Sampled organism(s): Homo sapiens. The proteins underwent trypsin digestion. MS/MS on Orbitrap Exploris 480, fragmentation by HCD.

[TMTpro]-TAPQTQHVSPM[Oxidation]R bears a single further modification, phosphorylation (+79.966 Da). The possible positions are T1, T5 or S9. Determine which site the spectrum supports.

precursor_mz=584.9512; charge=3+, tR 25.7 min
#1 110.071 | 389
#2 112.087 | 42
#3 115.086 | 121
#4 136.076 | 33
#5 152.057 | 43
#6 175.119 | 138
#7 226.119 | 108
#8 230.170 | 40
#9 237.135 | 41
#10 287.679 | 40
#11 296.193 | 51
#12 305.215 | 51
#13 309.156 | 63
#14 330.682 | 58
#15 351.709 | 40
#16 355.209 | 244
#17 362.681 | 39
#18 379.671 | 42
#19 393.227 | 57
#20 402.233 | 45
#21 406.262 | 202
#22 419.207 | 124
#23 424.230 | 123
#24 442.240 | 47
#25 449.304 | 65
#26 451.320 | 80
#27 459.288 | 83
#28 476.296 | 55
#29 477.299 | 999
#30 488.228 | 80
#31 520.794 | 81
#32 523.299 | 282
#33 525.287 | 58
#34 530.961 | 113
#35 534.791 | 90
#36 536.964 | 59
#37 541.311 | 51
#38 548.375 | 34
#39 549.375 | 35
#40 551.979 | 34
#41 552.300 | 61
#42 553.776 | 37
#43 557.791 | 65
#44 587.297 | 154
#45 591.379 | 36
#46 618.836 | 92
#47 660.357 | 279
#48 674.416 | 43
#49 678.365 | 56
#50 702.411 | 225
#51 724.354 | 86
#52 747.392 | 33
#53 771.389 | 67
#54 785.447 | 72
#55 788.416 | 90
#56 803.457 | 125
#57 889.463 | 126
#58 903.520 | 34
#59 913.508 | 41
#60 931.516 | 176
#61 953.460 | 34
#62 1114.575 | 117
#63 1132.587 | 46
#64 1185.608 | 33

Take b7++ at 534.791, b5+ at 803.457 and b6+ at 931.516: this evidence fits S9 and not T5. Judged by b1+ at 406.262, b2+ at 477.299 and b4+ at 702.411, the fit is to S9 and not to T1. The site of modification is S9; the peptide is [TMTpro]-TAPQTQHVS[Phospho]PM[Oxidation]R.

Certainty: confident
Peak assignments:
| m/z | ion |
|---|---|
| 477.299 | b2+ |
| 110.071 | immonium H |
| 355.209 | y3-CH4SO+ |
| 702.411 | b4+ |
| 406.262 | b1+ |
| 931.516 | b6+ |
| 587.297 | y5-H3PO4+ |
| 175.119 | y1+ |
| 803.457 | b5+ |
| 419.207 | y3+ |
| 226.119 | PQ internal |
| 618.836 | b9-H3PO4++ |
| 534.791 | b7++ |
| 724.354 | y6-H3PO4+ |
| 459.288 | b2-H2O+ |
| 488.228 | y4-H3PO4+ |
| 785.447 | b5-H2O+ |
| 449.304 | a2+ |
| 305.215 | cleaved tag |
| 674.416 | a4+ |
| 112.087 | immonium R-NH3 |
| 237.135 | HV internal |
| 913.508 | b6-H2O+ |
| 362.681 | y6-H3PO4++ |
| 903.520 | a6+ |
| 953.460 | y8-H3PO4+ |